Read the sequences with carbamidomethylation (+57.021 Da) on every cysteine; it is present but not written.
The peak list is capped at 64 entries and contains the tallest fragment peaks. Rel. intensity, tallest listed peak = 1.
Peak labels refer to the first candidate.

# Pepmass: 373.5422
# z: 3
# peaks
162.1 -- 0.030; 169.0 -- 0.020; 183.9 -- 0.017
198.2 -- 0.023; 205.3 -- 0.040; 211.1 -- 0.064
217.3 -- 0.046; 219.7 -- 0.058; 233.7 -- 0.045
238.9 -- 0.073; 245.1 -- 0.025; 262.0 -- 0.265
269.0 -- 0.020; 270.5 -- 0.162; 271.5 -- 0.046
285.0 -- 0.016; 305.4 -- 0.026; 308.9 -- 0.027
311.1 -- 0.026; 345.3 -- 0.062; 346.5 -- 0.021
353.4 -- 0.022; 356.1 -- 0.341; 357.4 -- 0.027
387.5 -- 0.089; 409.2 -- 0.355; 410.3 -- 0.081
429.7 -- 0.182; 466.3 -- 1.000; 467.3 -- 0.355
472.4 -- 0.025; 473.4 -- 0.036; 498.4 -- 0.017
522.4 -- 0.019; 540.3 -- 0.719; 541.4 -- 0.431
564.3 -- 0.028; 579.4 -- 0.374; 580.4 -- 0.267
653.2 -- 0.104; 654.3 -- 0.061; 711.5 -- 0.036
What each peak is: 409.2 -> y3+, 205.3 -> y3++, 540.3 -> y4+, 270.5 -> y4++, 466.3 -> b4+, 233.7 -> b4++, 579.4 -> b5+, 356.1 -> b6++, 429.7 -> b7++, 410.3 -> y3+ isotope, 467.3 -> b4+ isotope
Assignment: RIPVIMM(+15.99)SR, 95%
Calculated mass: 1117.6100 Da
Cleavages seen: 4 of 8
Precursor neutral mass: 1117.605 Da
Residues whose order the peaks leave open: R1-V4, S8-R9

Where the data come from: Sample origin: Arabidopsis thaliana. Peptides were generated by digestion with trypsin. Measurements were performed with LTQ Orbitrap as the instrument. Expect fragment mass errors of up to 0.5 m/z.